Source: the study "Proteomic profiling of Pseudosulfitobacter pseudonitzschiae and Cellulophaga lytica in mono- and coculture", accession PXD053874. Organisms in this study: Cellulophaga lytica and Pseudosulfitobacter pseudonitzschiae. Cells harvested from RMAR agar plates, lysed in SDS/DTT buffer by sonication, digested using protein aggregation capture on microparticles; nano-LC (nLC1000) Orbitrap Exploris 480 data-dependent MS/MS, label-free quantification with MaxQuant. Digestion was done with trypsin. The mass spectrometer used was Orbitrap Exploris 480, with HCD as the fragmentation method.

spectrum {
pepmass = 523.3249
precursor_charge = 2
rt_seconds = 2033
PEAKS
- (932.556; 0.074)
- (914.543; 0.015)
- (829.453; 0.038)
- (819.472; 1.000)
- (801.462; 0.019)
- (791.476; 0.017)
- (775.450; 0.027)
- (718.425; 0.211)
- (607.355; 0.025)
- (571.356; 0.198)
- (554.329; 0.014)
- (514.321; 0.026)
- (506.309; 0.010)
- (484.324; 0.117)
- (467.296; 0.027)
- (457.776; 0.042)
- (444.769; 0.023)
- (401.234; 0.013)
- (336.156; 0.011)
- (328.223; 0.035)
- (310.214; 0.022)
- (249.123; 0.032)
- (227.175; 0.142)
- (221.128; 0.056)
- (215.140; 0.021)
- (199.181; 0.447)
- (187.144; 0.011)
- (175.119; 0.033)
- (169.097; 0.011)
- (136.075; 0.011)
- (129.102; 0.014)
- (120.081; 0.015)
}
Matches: {"IITFSPVLR": "99%"}
PTMs: none | Monoisotopic mass: 1044.6332 Da | Mass error: +2.0 ppm | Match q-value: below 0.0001 | Organism: Cellulophaga lytica | Measured neutral mass: 1044.635 Da | Stretches of unproven order: P6-L8
Annotation:
  819.472 y7
  199.181 a2
  718.425 y6
  571.356 y5
  227.175 b2
  484.324 y4
  932.556 y8
  221.128 int TF-CO
  457.776 y8-H2O++
  328.223 b3
  175.119 y1
  249.123 int TF
  467.296 y4-NH3
  514.321 precursor-H2O++
  310.214 b3-H2O
  215.140 int IT
  801.462 y7-H2O
  914.543 y8-H2O
  120.081 immonium F
  554.329 y5-NH3
  401.234 y7-H2O++
  187.144 int IT-CO
  336.156 int TFS